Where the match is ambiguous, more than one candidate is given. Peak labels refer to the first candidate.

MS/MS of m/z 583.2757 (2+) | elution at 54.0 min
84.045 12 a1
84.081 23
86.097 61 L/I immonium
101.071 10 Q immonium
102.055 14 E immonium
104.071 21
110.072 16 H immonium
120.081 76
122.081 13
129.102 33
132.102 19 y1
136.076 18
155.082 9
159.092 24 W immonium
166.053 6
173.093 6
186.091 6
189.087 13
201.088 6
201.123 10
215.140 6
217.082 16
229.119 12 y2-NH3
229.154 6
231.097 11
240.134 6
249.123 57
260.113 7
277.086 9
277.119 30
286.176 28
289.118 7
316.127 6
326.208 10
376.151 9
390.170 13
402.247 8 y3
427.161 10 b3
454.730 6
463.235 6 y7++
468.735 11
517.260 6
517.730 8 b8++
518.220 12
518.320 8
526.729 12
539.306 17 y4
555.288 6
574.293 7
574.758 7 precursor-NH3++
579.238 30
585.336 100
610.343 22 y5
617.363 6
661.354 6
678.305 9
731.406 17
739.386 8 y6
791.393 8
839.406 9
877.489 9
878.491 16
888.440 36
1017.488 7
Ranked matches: {"[-17.0265]-QEWEAHRNL": "confident, 99%"}
PTMs: cyclisation to pyroglutamate on the N-terminus
Formula: C51H72N16O16
Precursor error: +4.8 ppm
Bonds covered: 6 of 8
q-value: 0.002
Organism: Homo sapiens
Order taken from the database: Q1-E2, R7-N8

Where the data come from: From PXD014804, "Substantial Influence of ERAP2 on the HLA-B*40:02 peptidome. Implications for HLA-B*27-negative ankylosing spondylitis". In terms of species, the sample is from Homo sapiens. The sample: strain: HMy2.C1R transfected with HLA-B*40:02; material: B lymphoblastoid cells; extract: HLA class I-bound peptides (W6/32 immunoaffinity, acid elution). The peptides were not produced by a protease digestion step. How were the spectra acquired? On Q Exactive, using HCD.